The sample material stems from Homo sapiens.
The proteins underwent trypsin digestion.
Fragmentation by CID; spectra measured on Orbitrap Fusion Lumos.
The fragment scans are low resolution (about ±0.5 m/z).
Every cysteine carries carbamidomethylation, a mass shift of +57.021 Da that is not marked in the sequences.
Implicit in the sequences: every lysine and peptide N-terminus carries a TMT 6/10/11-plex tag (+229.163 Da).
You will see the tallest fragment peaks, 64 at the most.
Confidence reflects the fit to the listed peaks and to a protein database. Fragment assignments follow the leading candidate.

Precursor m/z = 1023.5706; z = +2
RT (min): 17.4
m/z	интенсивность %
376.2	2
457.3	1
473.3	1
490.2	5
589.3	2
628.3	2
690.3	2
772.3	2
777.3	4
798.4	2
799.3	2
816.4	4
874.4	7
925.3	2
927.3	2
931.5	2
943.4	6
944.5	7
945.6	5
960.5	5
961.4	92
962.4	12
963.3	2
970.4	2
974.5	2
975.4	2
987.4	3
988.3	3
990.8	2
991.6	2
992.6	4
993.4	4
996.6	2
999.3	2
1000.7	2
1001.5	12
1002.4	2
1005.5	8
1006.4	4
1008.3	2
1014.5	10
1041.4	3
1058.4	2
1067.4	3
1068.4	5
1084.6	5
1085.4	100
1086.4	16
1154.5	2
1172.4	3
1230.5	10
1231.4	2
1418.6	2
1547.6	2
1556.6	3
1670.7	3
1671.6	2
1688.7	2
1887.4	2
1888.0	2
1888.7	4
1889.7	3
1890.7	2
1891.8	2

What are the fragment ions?
376.2 y1 | 490.2 y2 | 589.3 y3 | 690.3 y4 | 777.3 y5 | 798.4 b5-18 | 799.3 b5-17 | 816.4 b5 | 874.4 y6 | 943.4 y7-18 | 944.5 y7-17 | 945.6 y7-17 isotope | 961.4 y7 | 962.4 y7 isotope | 970.4 b7 | 1014.5 prec-18(2+) | 1058.4 y8-18 | 1067.4 b8-18 | 1068.4 b8-17 | 1085.4 b8 | 1086.4 b8 isotope | 1172.4 b9 | 1230.5 y10 | 1231.4 y10 isotope | 1418.6 y12 | 1556.6 b13 | 1670.7 b14 | 1671.6 b14 isotope

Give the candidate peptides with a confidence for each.
LRESTPGDSPSTVNK (99%)

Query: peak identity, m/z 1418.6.
m/z 1418.6, ion y12, the last 12 residues (STPGDSPSTVNK), charge 1+.